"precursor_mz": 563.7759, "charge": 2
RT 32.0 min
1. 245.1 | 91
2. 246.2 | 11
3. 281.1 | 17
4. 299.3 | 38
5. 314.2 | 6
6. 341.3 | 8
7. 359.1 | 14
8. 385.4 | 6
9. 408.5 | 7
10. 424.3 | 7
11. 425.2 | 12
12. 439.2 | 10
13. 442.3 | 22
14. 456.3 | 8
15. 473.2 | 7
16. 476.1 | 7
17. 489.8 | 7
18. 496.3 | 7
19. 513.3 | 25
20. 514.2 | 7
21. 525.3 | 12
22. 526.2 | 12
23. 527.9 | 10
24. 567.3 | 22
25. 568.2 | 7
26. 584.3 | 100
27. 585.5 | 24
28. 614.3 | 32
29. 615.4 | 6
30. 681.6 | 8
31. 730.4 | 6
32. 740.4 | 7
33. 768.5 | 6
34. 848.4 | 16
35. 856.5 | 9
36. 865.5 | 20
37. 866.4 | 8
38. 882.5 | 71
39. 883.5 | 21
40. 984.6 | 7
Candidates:
1. AAKNQAPSNPE | 0.99
Modifications: none
Precursor error: -3.7 ppm
Bond coverage: 6 of 10
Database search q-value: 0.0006
Organism: Schizosaccharomyces pombe
Stretches of unproven order: N4-Q5, P7-S8, P10-E11
Interpreted peaks: {"y2": 245.1, "y3": 359.1, "b5-NH3": 496.3, "b5": 513.3, "b5 isotope": 514.2, "y5-H2O": 525.3, "y5-NH3": 526.2, "b6-NH3": 567.3, "b6-NH3 isotope": 568.2, "b6": 584.3, "b6 isotope": 585.5, "y6": 614.3, "y6 isotope": 615.4, "a8": 740.4, "b8": 768.5, "y8": 856.5, "b9-NH3": 865.5, "b9-NH3 isotope": 866.4, "b9": 882.5, "b9 isotope": 883.5, "y9": 984.6}

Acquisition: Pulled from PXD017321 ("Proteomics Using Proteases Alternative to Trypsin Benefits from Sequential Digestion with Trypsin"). Source organism: Schizosaccharomyces pombe OY26. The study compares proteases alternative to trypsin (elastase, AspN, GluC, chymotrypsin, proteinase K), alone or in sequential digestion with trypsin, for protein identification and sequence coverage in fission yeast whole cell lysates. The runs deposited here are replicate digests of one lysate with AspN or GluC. The protease used was Glu-C. The measurements used LTQ Orbitrap Elite as the mass spectrometer and CID for fragmentation. Fragments were measured at unit resolution, so match them within 0.5 m/z.